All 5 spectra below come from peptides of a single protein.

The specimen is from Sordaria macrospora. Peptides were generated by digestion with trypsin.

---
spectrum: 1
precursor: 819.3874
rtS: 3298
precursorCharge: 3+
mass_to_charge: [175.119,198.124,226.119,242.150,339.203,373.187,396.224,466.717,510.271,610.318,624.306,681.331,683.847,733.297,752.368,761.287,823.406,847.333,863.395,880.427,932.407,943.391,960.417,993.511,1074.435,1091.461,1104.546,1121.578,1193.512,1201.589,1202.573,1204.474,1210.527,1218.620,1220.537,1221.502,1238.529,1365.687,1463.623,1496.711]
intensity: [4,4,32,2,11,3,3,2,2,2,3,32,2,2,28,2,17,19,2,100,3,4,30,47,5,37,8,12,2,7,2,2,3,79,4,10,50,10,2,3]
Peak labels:
  175.119 y1
  510.271 y4
  624.306 y5
  681.331 y6
  752.368 y7
  823.406 y8
  880.427 y9
  993.511 y10
  1121.578 y11
  1218.620 y12
  1365.687 y13
  1496.711 y14
  733.297 b7
  847.333 b8
  960.417 b9
  1091.461 b10
  1238.529 b11
  1463.623 b13
  863.395 y9-NH3
  1104.546 y11-NH3
  1201.589 y12-NH3
  943.391 b9-NH3
  1074.435 b10-NH3
  1221.502 b11-NH3
  1210.527 a11
  198.124 int(PQ-CO)
  226.119 int(PQ)
  242.150 int(QL)
  339.203 int(PQL)
  373.187 int(FPQ)
  396.224 int(PQLG)
Putative peptide: KADGSC(+57.02)NNIMFPQLGAAGNTYAR
Confidence in the match: very high

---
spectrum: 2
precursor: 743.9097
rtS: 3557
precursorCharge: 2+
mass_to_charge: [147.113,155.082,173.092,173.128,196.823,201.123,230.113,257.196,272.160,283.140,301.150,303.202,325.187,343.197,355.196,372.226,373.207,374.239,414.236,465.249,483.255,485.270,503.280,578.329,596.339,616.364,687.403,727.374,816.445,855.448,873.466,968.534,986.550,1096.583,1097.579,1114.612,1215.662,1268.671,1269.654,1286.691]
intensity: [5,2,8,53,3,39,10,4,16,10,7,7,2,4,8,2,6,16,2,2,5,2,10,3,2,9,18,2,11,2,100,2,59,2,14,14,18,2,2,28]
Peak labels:
  147.113 y1
  303.202 y3
  374.239 y4
  503.280 y5
  616.364 y6
  687.403 y7
  816.445 y8
  873.466 y9
  986.550 y10
  1114.612 y11
  1215.662 y12
  1286.691 y13
  201.123 b2
  272.160 b3
  373.207 b4
  485.270 y5-H2O
  855.448 y9-H2O
  968.534 y10-H2O
  1097.579 y11-NH3
  1268.671 y13-H2O
  355.196 b4-H2O
  483.255 b5-H2O
  596.339 b6-H2O
  173.128 a2
  155.082 int(AT-H2O)
  173.092 int(AT)
  230.113 int(TQ)
  283.140 int(ATQ-H2O)
  301.150 int(ATQ)
  325.187 int(TQL-H2O)
  343.197 int(TQL)
  414.236 int(ATQL)
Putative peptide: TVATQLGEALEAGVK
Confidence in the match: very high

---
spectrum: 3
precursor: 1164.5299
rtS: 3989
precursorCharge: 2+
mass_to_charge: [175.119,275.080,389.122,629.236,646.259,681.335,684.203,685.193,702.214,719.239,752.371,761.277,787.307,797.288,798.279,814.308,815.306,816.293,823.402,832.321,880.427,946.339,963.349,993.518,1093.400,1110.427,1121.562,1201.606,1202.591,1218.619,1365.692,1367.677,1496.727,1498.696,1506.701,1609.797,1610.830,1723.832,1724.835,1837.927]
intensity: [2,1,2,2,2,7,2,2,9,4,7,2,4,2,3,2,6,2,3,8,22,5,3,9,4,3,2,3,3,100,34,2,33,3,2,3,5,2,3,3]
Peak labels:
  175.119 y1
  681.335 y6
  752.371 y7
  823.402 y8
  880.427 y9
  993.518 y10
  1121.562 y11
  1218.619 y12
  1365.692 y13
  1496.727 y14
  1609.797 y15
  1723.832 y16
  1837.927 y17
  719.239 b7
  832.321 b8
  963.349 b9
  1110.427 b10
  1201.606 y12-NH3
  702.214 b7-NH3
  814.308 b8-H2O
  815.306 b8-NH3
  946.339 b9-NH3
  1093.400 b10-NH3
  275.080 int(C(+57.02)N)
  389.122 int(C(+57.02)NN)
  1724.835 y16 M+1
Putative peptide: ADGSC(+57.02)NNIMFPQLGAAGNTYAR
Confidence in the match: very high

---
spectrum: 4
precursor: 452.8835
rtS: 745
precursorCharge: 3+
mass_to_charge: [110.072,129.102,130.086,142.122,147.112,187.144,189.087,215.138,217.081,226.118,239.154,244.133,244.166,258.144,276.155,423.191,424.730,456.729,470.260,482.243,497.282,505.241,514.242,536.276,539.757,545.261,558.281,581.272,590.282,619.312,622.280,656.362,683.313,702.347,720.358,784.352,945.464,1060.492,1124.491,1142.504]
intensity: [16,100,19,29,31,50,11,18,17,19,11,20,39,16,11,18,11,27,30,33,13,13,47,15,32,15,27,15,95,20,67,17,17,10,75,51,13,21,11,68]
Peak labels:
  147.112 y1
  276.155 y2
  423.191 y3
  536.276 y4
  683.313 y5
  784.352 y6
  456.729 y7 2+
  514.242 y8 2+
  1142.504 y9
  622.280 y10 2+
  215.138 b2
  129.102 y1-H2O
  130.086 y1-NH3
  258.144 y2-H2O
  619.312 y5-CH4SO
  720.358 y6-CH4SO
  424.730 y7-CH4SO 2+
  482.243 y8-CH4SO 2+
  505.241 y8-H2O 2+
  1124.491 y9-H2O
  590.282 y10-CH4SO 2+
  187.144 a2
  189.087 int(TD-CO)
  217.081 int(TD)
Putative peptide: ITDDKTM(+15.99)IM(+15.99)EK
Confidence in the match: very high

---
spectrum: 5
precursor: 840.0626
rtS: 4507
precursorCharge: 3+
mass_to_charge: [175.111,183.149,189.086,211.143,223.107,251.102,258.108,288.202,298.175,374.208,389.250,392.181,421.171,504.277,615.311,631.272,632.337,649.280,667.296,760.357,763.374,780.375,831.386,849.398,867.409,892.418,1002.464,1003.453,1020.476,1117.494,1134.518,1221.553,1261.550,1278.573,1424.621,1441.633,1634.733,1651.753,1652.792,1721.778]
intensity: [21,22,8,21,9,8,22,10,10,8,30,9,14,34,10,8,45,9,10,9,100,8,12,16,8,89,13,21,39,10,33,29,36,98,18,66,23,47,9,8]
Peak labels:
  288.202 y2
  389.250 y3
  504.277 y4
  632.337 y5
  763.374 y6
  892.418 y7
  1020.476 y8
  1134.518 y9
  1221.553 y10
  1278.573 y11
  1441.633 y12
  189.086 b2
  667.296 b6
  780.375 b7
  867.409 b8
  615.311 y5-NH3
  1002.464 y8-H2O
  1003.453 y8-NH3
  1117.494 y9-NH3
  1261.550 y11-NH3
  631.272 y11-NH3 2+
  1634.733 y14-NH3
  1721.778 y15-NH3
  258.108 b3-H2O
  421.171 b4-H2O
  649.280 b6-H2O
  849.398 b8-H2O
  183.149 int(PL-CO)
  211.143 int(PL)
  223.107 int(SY-CO)
  251.102 int(SY)
  298.175 int(LSP)
  374.208 int(PLY)
  392.181 int(YLD)
Putative peptide: TSSYLDLSPLYGSNQEMQDTIR
Confidence in the match: very high

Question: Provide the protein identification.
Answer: Linoleate diol synthase (SMACR_09193, A0A8S9A3N1).

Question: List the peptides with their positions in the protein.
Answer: ITDDKTMIMEK (123-133), KADGSCNNIMFPQLGAAGNTYAR (179-201), ADGSCNNIMFPQLGAAGNTYAR (180-201), TSSYLDLSPLYGSNQEMQDTIR (264-285), TVATQLGEALEAGVK (870-884).

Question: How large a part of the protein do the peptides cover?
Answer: In residues: 71 of 1131, or 6%.